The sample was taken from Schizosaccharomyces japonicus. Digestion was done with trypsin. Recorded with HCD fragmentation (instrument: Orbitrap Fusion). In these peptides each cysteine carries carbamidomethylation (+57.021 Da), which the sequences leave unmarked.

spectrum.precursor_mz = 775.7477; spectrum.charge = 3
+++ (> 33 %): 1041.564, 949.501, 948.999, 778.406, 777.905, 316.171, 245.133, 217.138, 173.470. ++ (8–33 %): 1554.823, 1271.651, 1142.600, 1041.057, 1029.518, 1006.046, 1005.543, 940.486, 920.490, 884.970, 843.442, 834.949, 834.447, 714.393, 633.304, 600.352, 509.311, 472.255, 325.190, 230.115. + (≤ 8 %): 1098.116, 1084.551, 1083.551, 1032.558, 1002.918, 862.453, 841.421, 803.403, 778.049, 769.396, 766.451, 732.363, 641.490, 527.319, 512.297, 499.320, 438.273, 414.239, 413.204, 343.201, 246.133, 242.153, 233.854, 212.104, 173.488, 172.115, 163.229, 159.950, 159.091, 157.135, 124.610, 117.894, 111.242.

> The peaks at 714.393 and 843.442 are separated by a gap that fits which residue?
Here the gap is 129.049, a match for glutamate (E) with its residue mass of 129.043.

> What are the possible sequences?
* MIALGATLPSVELWENKPNNK (confidence 99%)

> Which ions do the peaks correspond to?
mz,ion
159.09,immonium W
212.10,internal PN
217.14,a2
230.12,internal GAT
242.15,internal ALG
245.13,b2
316.17,b3
343.20,internal LGAT
413.20,internal PSVE
472.26,y4
600.35,y5
714.39,y6
769.40,y13-NH3++
777.91,y13++
778.41,y13++ M+1
834.45,y14++
834.95,y14++ M+1
843.44,y7
884.97,y15++
920.49,y16++
940.49,y17-NH3++
949.00,y17++
949.50,y17++ M+1
1005.54,y18++
1006.05,y18++ M+1
1029.52,y8
1041.06,y19++
1041.56,y19++ M+1
1142.60,y9
1271.65,y10

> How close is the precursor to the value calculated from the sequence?
The theoretical value, m/z 775.7472, yields a relative error of +0.6 ppm.

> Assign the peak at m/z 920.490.
The peak at m/z 920.490 is the ion y16++, which here means the last 16 residues (ATLPSVELWENKPNNK), charge 2+.